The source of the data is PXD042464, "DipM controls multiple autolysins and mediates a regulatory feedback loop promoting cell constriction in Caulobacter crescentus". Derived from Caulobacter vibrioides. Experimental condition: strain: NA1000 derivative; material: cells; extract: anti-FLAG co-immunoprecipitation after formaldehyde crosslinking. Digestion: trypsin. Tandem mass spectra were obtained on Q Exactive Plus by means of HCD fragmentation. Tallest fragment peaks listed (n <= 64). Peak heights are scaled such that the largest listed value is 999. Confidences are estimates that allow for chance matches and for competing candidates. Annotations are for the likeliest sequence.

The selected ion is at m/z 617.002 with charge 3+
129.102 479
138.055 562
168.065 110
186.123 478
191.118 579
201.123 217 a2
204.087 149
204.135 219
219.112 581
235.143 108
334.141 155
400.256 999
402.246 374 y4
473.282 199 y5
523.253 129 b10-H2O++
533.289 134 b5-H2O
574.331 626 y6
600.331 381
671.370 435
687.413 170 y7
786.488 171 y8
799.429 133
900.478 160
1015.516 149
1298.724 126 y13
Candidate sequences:
- EVGKHPDDGKVITAGLGR, highly likely
Formula: C79H133N25O26; Matched intensity: 27%; Backbone bonds with an ion: 6 of 17; Species: Caulobacter vibrioides; Measured neutral mass: 1847.984 Da; Order not fixed by the main ion series: E1-H5, P6-K10, G15-R18